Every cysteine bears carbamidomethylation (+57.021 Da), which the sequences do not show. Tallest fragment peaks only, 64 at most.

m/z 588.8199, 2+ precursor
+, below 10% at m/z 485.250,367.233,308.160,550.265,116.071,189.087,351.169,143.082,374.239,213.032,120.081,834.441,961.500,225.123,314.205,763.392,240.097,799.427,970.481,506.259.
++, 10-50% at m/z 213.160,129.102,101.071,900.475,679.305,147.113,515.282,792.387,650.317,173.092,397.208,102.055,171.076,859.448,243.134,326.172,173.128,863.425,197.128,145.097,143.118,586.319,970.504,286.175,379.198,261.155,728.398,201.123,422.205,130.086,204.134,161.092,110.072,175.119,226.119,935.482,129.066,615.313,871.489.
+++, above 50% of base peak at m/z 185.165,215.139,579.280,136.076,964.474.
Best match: IVTAIEQAM(ox)GK (prob. 99%)
Molecular formula: C50H89N13O17S
Precursor mass error: +2.7 ppm
Bond coverage: 9 of 10
Source protein: Selenoprotein W (selenow1, Q802G9)
Protein's organism: Danio rerio
Precursor neutral mass: 1175.625 Da
Peaks accounted for: 147.113: y1 | 204.134: y2 | 351.169: y3 | 422.205: y4 | 550.265: y5 | 679.305: y6 | 792.387: y7 | 863.425: y8 | 964.474: y9 | 213.160: b2 | 314.205: b3 | 129.102: y1-H2O | 130.086: y1-NH3 | 799.427: y8-CH4SO | 900.475: y9-CH4SO | 367.233: b4-H2O | 185.165: a2 | 286.175: int. TAI | 101.071: Q immonium | 102.055: E immonium

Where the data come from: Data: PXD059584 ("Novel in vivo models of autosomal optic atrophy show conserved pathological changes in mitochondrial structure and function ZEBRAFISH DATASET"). Sampled organism(s): Danio rerio. The sample: material: larval heads. Protein digestion was performed with trypsin. Spectrometer: Q Exactive. Fragment peaks have been charge-reduced to 1+ wherever their charge could be determined.